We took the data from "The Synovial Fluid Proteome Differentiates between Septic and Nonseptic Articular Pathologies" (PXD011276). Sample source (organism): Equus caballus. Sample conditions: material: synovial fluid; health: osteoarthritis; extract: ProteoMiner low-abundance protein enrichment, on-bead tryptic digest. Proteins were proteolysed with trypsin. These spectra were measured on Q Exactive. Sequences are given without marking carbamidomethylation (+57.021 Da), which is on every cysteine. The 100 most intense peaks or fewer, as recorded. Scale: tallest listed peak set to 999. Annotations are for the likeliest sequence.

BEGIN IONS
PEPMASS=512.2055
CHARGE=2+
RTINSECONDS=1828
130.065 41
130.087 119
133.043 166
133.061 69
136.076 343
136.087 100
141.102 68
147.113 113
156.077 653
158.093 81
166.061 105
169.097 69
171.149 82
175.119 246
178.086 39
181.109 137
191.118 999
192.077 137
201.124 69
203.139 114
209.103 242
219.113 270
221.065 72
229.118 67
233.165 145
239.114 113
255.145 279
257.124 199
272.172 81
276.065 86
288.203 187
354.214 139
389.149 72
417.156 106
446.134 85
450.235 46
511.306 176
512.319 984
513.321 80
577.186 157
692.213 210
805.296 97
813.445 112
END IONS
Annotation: 133.043 immonium C(cam); 156.077 y1; 191.118 a2; 201.124 int. LD-CO; 219.113 b2; 229.118 int. LD; 239.114 y2-H2O; 257.124 y2; 276.065 int. DC; 389.149 int. LDC; 417.156 y3; 577.186 y4; 692.213 y5; 805.296 y6
Leading candidate: AFLDCCTH
How sure: 0.99
Could also be: none found
Calculated monoisotopic mass: 1022.3950 Da
Matched intensity: 42%
Bonds covered: 6 of 7
From protein: Complement C3 (C3, A0A9L0RG95)
Protein positions: 796-803
Protein's organism: Equus caballus
Observed mass: 1022.396 Da
Order not fixed by the main ion series: A1-F2